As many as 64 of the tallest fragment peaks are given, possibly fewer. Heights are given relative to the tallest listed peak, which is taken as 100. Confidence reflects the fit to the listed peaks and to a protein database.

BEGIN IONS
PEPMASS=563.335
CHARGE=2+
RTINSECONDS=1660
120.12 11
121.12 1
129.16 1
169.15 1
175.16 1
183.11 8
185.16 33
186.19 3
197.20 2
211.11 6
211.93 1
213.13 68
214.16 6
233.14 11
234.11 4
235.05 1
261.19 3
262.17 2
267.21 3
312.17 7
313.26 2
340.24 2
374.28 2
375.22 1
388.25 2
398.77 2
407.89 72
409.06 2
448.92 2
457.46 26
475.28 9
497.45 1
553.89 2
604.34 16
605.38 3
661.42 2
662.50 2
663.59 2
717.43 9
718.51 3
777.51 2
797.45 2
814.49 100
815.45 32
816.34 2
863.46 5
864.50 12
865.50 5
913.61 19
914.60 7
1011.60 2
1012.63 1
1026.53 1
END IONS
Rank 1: VIVPIESVNR, 0.99
Modified residues: none; Elemental formula: C50H88N14O15; Share of listed intensity explained: 78%; Bonds covered: 7 of 9; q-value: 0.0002; Source protein: Amino acid transporter-like protein (Ccel_0699, B8I7S1); Neutral mass: 1124.655 Da
Ions assigned:
y1	175.16
a2	185.16
b2	213.13
b3	312.17
y3	388.25
y7^2	407.89
y8^2	457.46
y4	475.28
y5	604.34
y5 iso1	605.38
y6	717.43
y6 iso1	718.51
y7-17	797.45
y7	814.49
y7 iso1	815.45
y8	913.61
y8 iso1	914.60

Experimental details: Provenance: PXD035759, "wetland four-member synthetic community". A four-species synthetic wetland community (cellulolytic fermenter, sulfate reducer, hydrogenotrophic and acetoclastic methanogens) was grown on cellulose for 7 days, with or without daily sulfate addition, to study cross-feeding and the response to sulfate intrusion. Sample details: organism: Ruminiclostridium cellulolyticum + Desulfovibrio vulgaris + Methanospirillum hungatei + Methanosaeta concilii; strain: H10 + Hildenborough + JF-1 + GP6; material: cells (quad-culture cell pellet); medium: modified VM medium with 10 g/L cellulose. The digestion used trypsin. Which instrument and fragmentation? LTQ Orbitrap Elite and HCD. Fragments were measured at unit resolution, so match them within 0.5 m/z.